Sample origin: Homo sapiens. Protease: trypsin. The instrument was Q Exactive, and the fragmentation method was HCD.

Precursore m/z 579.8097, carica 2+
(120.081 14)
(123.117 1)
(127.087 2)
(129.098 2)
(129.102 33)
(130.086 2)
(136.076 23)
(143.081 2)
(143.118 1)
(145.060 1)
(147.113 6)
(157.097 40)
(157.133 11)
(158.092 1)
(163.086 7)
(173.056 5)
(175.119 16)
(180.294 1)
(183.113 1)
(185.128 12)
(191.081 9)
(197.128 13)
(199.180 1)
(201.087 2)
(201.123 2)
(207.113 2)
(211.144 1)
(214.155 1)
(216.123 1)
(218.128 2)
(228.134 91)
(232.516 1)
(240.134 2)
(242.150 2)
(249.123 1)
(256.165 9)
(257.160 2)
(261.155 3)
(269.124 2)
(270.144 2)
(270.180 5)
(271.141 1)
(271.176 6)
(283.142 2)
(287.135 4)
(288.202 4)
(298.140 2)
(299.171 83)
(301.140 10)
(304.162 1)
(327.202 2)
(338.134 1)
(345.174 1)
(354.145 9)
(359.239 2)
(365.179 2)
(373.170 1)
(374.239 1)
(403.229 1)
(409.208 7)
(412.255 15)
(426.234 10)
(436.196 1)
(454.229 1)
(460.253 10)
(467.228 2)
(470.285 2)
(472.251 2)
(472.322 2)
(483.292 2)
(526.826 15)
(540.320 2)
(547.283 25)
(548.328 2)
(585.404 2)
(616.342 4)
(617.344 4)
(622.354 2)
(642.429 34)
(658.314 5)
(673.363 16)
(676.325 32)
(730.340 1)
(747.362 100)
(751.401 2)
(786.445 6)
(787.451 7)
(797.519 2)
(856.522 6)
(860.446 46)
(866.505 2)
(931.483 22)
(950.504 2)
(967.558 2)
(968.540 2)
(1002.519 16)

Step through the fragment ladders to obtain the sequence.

The precursor's neutral mass is 1157.605 Da, given m/z 579.8097 and charge 2+.

We read the y series from the C-terminus, starting from water plus a proton (19.018):
y1 175.119: +156.101 = R
y2 304.162: +129.043 = E
y3 403.229: +99.067 = V
y4 460.253: +57.024 = G
y5 547.283: +87.030 = S
y6 676.325: +129.042 = E
y7 747.362: +71.037 = A
y8 860.446: +113.084 = L/I
y9 931.483: +71.037 = A
y10 1002.519: +71.036 = A
Between the last y ion and the whole peptide (MH+): 156.09 = tentatively R, or G + V, order unknown

b series, read from the N-terminus, beginning at a proton (1.007):
b? 157.097: +156.090 = tentatively R, or G + V, order unknown
b? 228.134: +71.037 = A
b? 299.171: +71.037 = A
b? 412.255: +113.084 = L/I
b? 483.292: +71.037 = A

From these steps alone: <156.090>AALAESGVER. L is written for L/I.

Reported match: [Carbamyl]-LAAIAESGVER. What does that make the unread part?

156.090: [Carbamyl]-L, 156.090 by calculation
Its calculated mass is 1157.604 Da, and the precursor gives 1157.605.

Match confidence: high
What each peak is:
a1+ 129.102
int AA 143.081
int SG 145.060
b1+ 157.097
int AI-CO 157.133
y1-NH3+ 158.092
y1+ 175.119
int AI 185.128
int AE 201.087
b2+ 228.134
int AAI 256.165
a3+ 271.176
y2-NH3+ 287.135
b3+ 299.171
y2+ 304.162
int AAIA 327.202
y7-H2O++ 365.179
int ESGV 373.170
y3+ 403.229
b4+ 412.255
y4+ 460.253
b5+ 483.292
y5+ 547.283
y6-H2O+ 658.314
y6+ 676.325
y7-NH3+ 730.340
y7+ 747.362
y8+ 860.446
y9+ 931.483
y10+ 1002.519